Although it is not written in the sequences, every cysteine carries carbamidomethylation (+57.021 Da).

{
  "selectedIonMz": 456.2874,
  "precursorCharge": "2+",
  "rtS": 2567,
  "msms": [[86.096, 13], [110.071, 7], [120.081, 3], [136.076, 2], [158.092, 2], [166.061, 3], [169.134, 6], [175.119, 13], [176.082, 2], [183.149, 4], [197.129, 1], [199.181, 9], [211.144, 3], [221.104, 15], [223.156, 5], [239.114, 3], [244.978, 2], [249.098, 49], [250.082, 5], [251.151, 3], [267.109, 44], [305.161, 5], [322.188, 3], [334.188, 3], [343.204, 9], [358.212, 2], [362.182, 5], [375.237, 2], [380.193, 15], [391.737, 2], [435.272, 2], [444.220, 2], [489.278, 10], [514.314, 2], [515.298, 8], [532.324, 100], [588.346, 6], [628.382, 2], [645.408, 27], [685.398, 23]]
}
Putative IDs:
* IIPVNSLR, 99%
Modified residues: none
Elemental formula: C41H74N12O11
Mass error: +0.3 ppm
Cleavages seen: 5 of 7
Measured neutral mass: 910.560 Da
Residues the ladder does not order: S6-L7
Labelled peaks: 685.40 [y6] | 86.10 [Imm-L/I] | 175.12 [y1] | 489.28 [y4] | 199.18 [a2] | 343.20 [y6 2+] | 588.35 [y5] | 158.09 [y1-NH3] | 358.21 [y3-NH3] | 375.24 [y3]
Probable second peptide in the scan: EHIPLFR (2+), giving 267.11 [b2] | 322.19 [y2] | 380.19 [b3] | 435.27 [y3] | 532.32 [y4] | 645.41 [y5]

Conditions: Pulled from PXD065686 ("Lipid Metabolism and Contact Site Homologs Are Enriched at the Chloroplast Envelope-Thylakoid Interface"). The biological source of the sample is Lathyrus oleraceus. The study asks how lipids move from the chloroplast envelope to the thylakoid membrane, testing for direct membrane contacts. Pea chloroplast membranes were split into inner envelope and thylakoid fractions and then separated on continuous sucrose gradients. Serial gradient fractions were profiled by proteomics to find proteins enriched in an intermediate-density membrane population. Recorded for this sample: material: chloroplast membrane fraction; extract: sucrose gradient membrane fraction, in-gel tryptic digest. The enzyme used for digestion was trypsin. Data were collected on Orbitrap Eclipse.